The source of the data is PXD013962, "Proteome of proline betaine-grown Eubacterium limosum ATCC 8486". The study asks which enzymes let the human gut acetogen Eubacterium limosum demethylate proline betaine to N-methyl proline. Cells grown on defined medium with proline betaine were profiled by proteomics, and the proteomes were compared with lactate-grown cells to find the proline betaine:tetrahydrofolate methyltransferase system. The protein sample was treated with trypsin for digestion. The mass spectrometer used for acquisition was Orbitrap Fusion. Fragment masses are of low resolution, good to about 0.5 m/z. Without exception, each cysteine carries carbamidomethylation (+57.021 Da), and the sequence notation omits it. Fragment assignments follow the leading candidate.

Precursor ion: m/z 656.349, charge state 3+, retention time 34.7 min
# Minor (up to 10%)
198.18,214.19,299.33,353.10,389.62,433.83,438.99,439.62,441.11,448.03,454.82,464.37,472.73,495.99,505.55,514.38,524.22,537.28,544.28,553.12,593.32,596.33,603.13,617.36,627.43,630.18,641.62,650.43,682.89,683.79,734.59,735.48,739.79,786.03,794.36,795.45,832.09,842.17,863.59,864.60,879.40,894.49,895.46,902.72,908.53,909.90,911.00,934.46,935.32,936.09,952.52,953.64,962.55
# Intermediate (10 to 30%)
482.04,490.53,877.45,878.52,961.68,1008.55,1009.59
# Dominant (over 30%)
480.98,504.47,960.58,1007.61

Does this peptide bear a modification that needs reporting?
No, none.

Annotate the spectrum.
[(490.53, "y4"), (734.59, "y6 +ML"), (960.58, "y8 +PE"), (480.98, "y8 2+"), (537.28, "y9 2+ +I"), (603.13, "y10 2+ +M"), (842.17, "y14 2+"), (894.49, "b8"), (448.03, "b8 2+"), (1007.61, "b9 +I"), (504.47, "b9 2+"), (553.12, "b10 2+ +P"), (617.36, "b11 2+ +E"), (682.89, "b12 2+ +M"), (739.79, "b13 2+ +L"), (911.00, "b16 2+ +ETI"), (877.45, "y15 2+ or b8-NH3"), (895.46, "b8 isotope"), (961.68, "y8 isotope"), (1008.55, "b9 isotope")]

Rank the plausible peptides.
VNALEHVMIPEMLETIK
Estimated confidence: high, 99%